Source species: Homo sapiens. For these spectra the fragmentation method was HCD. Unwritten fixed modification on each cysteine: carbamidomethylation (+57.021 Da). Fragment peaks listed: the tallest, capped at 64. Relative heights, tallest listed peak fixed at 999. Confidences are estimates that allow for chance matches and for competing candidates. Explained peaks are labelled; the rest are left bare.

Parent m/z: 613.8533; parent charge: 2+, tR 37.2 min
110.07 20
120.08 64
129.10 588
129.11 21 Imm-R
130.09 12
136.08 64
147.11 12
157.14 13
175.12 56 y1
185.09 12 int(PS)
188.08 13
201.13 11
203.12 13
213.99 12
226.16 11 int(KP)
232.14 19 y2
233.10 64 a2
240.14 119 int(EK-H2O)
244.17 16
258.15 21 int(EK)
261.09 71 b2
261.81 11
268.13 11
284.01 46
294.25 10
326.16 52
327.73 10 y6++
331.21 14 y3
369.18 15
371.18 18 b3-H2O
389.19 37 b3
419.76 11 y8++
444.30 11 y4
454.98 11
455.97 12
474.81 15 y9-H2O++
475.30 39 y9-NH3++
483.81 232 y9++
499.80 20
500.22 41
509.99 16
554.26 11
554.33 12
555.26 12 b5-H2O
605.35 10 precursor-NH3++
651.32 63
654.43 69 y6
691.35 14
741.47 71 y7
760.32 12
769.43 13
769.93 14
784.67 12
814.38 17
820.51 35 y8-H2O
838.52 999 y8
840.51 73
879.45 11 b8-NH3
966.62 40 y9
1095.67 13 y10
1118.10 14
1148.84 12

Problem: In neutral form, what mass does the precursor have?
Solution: By the relation M = (m/z − 1.00728) × 2, M is 1225.692 Da.

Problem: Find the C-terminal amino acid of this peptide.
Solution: R, that is, arginine.

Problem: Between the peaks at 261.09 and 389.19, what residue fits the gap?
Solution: The gap comes to 128.10. The residue that fits is lysine (K), residue mass 128.09.

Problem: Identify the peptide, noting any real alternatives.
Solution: MEKPSPLLVGR
Match probability: 99%

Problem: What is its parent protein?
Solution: Ras GTPase-activating protein-binding protein 1 (G3BP1, Q13283), residues 3 to 13 (other genes whose proteins hold it: 1).